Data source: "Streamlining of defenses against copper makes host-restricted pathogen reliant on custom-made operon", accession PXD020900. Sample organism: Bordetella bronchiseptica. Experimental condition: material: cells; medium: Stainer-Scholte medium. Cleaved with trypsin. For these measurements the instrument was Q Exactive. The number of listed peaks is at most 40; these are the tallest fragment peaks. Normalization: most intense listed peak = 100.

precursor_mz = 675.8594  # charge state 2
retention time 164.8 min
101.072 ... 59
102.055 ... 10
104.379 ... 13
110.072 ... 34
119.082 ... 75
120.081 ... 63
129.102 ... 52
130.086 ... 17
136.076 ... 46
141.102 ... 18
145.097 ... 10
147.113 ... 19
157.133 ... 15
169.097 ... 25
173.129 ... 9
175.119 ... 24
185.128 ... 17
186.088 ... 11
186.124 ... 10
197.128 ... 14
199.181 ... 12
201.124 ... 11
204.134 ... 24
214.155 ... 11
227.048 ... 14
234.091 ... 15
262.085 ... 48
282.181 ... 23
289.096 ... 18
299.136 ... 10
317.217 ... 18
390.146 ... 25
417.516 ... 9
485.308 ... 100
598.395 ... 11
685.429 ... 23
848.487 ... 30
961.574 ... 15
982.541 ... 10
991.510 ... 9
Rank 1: TC[+57.0215]QLYSLPALGK
Assignment confidence: 99%
Other possibilities: none
Calculated monoisotopic mass: 1349.7013 Da
Precursor error: +2.2 ppm
Share of listed intensity explained: 66%
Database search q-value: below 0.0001
Organism: Bordetella bronchiseptica
Interpreted peaks:
147.113 → y1
204.134 → y2
317.217 → y3
485.308 → y5
598.395 → y6
685.429 → y7
848.487 → y8
961.574 → y9
262.085 → b2
390.146 → b3
129.102 → y1-H2O
130.086 → y1-NH3
186.124 → y2-H2O
234.091 → a2
141.102 → PA-CO internal
157.133 → AL-CO internal
169.097 → PA internal
173.129 → SL-CO internal
185.128 → AL internal
201.124 → SL internal
282.181 → LPA internal
289.096 → C[+57.0215]Q internal
101.072 → imm(Q)
136.076 → imm(Y)